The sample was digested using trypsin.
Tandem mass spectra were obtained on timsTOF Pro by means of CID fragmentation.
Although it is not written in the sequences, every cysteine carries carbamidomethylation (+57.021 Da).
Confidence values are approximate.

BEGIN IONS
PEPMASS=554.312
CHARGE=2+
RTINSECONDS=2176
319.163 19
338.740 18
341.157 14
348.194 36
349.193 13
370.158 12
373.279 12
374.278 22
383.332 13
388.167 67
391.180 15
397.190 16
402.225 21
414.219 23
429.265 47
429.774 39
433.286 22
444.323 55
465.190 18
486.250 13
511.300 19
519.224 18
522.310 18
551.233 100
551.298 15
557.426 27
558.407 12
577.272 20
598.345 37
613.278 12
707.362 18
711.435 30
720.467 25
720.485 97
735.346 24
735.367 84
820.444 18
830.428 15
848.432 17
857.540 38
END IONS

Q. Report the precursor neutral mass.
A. Computed: 1106.609 Da. Method: (m/z − 1.00728) × 2.

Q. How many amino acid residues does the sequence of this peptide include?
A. 9 amino acid residues.

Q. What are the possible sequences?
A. SYHYIALLK (99%)

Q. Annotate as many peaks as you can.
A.
| m/z | ion |
|---|---|
| 373.279 | y3 |
| 444.323 | y4 |
| 720.467 | y6 |
| 857.540 | y7 |
| 429.265 | y7^2 |
| 388.167 | b3 |
| 551.233 | b4 |
| 735.346 | b6 |
| 848.432 | b7 |
| 370.158 | b3-18 |
| 830.428 | b7-18 |
| 348.194 | YIA internal |

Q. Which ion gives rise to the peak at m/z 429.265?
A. Ion y7^2 is the peak at m/z 429.265: the last 7 residues (HYIALLK), charge 2+.